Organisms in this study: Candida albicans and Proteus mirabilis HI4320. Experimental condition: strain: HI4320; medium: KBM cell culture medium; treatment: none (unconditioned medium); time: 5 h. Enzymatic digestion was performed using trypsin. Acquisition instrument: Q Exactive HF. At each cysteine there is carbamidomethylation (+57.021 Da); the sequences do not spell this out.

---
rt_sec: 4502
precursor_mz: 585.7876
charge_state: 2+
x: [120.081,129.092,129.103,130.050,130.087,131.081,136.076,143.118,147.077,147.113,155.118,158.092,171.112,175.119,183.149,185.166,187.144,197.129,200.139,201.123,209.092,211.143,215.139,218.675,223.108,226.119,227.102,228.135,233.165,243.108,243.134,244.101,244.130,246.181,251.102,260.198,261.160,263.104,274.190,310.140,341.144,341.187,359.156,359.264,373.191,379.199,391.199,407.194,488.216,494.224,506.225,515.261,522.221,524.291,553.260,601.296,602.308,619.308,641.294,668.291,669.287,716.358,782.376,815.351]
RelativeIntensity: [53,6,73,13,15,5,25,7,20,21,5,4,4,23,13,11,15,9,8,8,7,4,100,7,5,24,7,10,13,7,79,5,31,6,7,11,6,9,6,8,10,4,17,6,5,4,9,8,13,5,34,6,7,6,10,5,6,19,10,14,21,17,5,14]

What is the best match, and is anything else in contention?
IEIFDKDYQ
Confidence: confident, 99%

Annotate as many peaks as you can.
* 215.139 = a2+
* 243.134 = b2+
* 120.081 = imm F
* 136.076 = imm Y
* 147.077 = y1+
* 359.156 = int. DKD
* 668.291 = y5+
* 815.351 = y6+
* 130.050 = y1-NH3+
* 553.260 = y4+
* 391.199 = int. FDK
* 407.194 = int. KDY
* 310.140 = y2+
* 522.221 = int. DKDY
Looks chimeric with: TIYHLGNQLPISEDR, charge 3, m/z 585.97; its peaks: y1+ 175.119, y4+ 506.225, b4+ 515.261, y5+ 619.308, y6+ 716.358